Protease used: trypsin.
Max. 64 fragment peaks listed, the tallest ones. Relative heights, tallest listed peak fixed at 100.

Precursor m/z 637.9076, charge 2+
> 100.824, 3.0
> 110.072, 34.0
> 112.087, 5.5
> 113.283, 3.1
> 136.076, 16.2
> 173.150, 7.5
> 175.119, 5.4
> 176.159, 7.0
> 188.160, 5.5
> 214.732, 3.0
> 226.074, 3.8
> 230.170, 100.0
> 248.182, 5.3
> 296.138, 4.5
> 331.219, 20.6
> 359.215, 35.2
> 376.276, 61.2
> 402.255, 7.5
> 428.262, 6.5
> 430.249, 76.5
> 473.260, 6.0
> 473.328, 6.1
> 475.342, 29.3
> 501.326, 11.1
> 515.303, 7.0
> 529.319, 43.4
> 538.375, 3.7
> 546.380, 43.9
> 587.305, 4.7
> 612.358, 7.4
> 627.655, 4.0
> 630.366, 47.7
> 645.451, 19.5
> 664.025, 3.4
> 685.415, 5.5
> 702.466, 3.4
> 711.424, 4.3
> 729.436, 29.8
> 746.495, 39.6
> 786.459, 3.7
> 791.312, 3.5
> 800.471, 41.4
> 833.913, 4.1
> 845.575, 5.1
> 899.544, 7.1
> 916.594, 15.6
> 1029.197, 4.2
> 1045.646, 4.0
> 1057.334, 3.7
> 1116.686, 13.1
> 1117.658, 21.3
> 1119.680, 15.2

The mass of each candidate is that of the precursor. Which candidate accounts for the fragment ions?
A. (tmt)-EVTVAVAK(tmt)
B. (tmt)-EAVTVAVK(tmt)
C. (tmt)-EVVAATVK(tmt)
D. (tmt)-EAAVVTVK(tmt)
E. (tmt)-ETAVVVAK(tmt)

Final answer: B, (tmt)-EAVTVAVK(tmt). b and y ions matched to peaks: 6 for A, 14 for B, 6 for C, 8 for D and 8 for E.

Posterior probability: 99%
Matched peaks:
376.28  y1
475.34  y2
546.38  y3
645.45  y4
746.50  y5
845.58  y6
916.59  y7
359.22  b1
430.25  b2
529.32  b3
630.37  b4
729.44  b5
800.47  b6
899.54  b7
612.36  b4-H2O
711.42  b5-H2O
331.22  a1
402.26  a2
501.33  a3
230.17  whole tag